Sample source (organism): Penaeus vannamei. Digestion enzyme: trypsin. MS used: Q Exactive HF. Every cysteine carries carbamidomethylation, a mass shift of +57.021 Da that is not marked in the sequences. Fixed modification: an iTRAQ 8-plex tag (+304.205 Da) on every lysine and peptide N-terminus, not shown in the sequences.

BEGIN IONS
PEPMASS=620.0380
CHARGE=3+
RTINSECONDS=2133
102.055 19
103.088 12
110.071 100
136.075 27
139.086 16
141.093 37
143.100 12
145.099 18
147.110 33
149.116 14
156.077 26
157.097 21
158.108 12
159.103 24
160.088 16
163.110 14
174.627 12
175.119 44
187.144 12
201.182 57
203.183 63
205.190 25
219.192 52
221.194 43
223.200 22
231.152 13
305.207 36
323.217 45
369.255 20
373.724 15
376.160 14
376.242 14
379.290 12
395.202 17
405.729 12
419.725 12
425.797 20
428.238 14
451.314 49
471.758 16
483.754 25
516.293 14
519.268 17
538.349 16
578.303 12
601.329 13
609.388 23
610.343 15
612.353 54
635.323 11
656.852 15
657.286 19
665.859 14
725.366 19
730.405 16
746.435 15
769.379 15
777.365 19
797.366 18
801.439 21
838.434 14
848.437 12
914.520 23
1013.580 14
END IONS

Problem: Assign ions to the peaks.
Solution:
110.07: immonium H
451.31: y1
914.52: b7
609.39: y3
801.44: b6
538.35: y2
730.41: b5
746.44: y4
373.72: y4 2+
1013.58: b8

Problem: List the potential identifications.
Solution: GGPVDALVVHASK, 99%

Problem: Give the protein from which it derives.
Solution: CRK SH3-binding GNRP (C7M84_022419, A0A3R7MRZ1), residues 731 to 743.

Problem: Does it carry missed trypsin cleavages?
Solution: No missed cleavages.